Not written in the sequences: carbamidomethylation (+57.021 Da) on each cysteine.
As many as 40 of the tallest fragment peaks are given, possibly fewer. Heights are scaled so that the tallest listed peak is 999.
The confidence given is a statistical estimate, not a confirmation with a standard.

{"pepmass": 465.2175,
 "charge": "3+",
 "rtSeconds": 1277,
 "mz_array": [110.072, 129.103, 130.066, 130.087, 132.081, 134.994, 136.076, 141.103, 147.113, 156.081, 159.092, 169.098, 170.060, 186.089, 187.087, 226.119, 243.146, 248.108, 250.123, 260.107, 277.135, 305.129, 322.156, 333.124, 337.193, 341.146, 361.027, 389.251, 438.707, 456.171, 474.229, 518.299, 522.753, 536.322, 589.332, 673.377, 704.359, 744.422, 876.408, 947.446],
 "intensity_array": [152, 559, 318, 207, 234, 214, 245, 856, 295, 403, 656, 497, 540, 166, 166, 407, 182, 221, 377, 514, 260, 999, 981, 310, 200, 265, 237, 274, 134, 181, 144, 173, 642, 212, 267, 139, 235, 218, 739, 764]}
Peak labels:
129.103  y1-H2O
130.087  y1-NH3
136.076  Y immonium
147.113  y1
159.092  W immonium
226.119  PAG internal
322.156  a2
341.146  PAGD internal
389.251  y3
438.707  y8++
456.171  PAGDD internal
474.229  y9++
518.299  y4
522.753  y10++
589.332  y5
704.359  y6
876.408  y8
947.446  y9
Likeliest peptide: WYPAGDDAENKK [0.99]
Molecular formula: C62H88N16O21 | Theoretical neutral mass: 1392.6310 Da | Precursor error: -0.2 ppm | Share of listed intensity explained: 49% | Bond coverage: 8 of 11 | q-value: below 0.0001 | From protein: 60S ribosomal protein L6 (FUG_LOCUS257870, A0A2H3GA00) | Organism: Gibberella zeae | Order not shown by the fragments: W1-Y2, G5-D6, N10-K11

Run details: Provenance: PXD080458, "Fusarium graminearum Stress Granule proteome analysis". Source species: Fusarium graminearum. Enzyme: trypsin. Instrument = Q Exactive.